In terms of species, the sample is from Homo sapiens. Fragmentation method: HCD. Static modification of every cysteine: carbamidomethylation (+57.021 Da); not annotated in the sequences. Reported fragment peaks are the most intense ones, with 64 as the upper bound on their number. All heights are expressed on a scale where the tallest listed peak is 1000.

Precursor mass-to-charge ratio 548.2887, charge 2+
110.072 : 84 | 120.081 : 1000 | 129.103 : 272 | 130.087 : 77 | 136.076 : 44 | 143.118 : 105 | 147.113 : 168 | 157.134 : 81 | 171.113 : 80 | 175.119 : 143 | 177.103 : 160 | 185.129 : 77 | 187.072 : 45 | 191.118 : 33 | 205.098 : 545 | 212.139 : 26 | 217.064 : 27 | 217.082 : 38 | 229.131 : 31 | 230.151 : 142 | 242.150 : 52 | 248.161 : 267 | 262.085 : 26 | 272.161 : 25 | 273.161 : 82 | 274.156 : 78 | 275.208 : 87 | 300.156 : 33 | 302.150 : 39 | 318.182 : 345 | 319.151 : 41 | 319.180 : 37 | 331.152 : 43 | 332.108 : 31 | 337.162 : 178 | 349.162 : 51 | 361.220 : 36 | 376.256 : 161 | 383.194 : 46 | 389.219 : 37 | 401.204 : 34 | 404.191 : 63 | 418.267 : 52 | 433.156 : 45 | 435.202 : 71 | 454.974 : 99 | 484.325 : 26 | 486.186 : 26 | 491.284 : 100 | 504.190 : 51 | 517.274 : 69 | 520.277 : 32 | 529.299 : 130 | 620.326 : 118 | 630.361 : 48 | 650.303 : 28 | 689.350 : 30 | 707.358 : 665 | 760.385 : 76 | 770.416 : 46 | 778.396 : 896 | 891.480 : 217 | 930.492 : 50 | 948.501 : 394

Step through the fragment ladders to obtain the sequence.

The precursor at m/z 548.2887, charge 2+, has a neutral mass of 1094.563 Da.

y series, C-terminal residue first, counted from water plus a proton (19.018):
y1 147.113: +128.095 = K
y2 275.208: +128.095 = K
y3 376.256: +101.048 = T
y4 491.284: +115.028 = D
y5 620.326: +129.042 = E
y6 707.358: +87.032 = S
y7 778.396: +71.038 = A
y8 891.480: +113.084 = L/I
y9 948.501: +57.021 = G
Whole peptide (MH+) minus the last y ion: 147.07 = F

Starting from a proton (1.007), the b series reads from the N-terminus:
b2 205.098: +204.091 = a gap, perhaps F + G
b3 318.182: +113.084 = L/I
b4 389.219: +71.037 = A

Peptide matched to the spectrum: FGLASEDTKK, computed mass 1094.561 Da. Note that the steps do not separate L from I.

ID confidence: near certain
Annotation: 147.113 is y1, 275.208 is y2, 376.256 is y3, 491.284 is y4, 620.326 is y5, 707.358 is y6, 778.396 is y7, 891.480 is y8, 948.501 is y9, 205.098 is b2, 318.182 is b3, 389.219 is b4, 129.103 is y1-H2O, 130.087 is y1-NH3, 302.150 is y5-NH3^2, 689.350 is y6-H2O, 760.385 is y7-H2O, 930.492 is y9-H2O, 177.103 is a2, 143.118 is internal GL-CO, 157.134 is internal LA-CO, 171.113 is internal GL, 185.129 is internal LA, 212.139 is internal TK-H2O, 217.082 is internal SE, 230.151 is internal TK, 242.150 is internal GLA, 272.161 is internal LAS, 332.108 is internal SED, 401.204 is internal LASE, 433.156 is internal SEDT, 120.081 is imm. F